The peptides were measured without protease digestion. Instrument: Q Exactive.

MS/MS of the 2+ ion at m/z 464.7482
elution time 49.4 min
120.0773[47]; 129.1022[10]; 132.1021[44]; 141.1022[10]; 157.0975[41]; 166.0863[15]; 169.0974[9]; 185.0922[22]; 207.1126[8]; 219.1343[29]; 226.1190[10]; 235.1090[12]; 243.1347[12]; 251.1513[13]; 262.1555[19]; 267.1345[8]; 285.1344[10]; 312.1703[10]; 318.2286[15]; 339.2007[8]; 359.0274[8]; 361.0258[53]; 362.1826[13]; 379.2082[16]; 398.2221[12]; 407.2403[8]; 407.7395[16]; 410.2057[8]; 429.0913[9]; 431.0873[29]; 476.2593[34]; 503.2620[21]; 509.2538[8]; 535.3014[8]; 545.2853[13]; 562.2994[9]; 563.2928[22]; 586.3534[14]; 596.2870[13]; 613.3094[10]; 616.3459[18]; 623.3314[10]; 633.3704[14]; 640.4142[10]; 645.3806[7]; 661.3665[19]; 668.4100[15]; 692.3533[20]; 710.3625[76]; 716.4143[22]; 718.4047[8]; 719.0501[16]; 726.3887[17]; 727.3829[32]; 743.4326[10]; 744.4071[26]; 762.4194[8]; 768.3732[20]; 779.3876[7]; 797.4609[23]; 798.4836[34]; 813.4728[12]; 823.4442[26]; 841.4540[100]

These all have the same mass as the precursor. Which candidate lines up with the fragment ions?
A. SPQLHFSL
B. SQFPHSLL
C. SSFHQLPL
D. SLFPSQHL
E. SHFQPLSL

The answer is SPQLHFSL, option A.

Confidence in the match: confident
Fragment assignments: 132.1021: y1, 157.0975: a2, 185.0922: b2, 207.1126: int(FS-28), 219.1343: y2, 226.1190: int(PQ), 235.1090: int(FS), 251.1513: int(LH), 285.1344: int(HF), 339.2007: int(PQL), 379.2082: int(QLH), 398.2221: int(LHF), 476.2593: int(PQLH), 503.2620: y4, 535.3014: a5, 545.2853: b5-18, 563.2928: b5, 616.3459: y5, 623.3314: int(PQLHF), 692.3533: b6-18, 710.3625: b6, 726.3887: y6-18, 727.3829: y6-17, 744.4071: y6, 779.3876: b7-18, 823.4442: y7-18, 841.4540: y7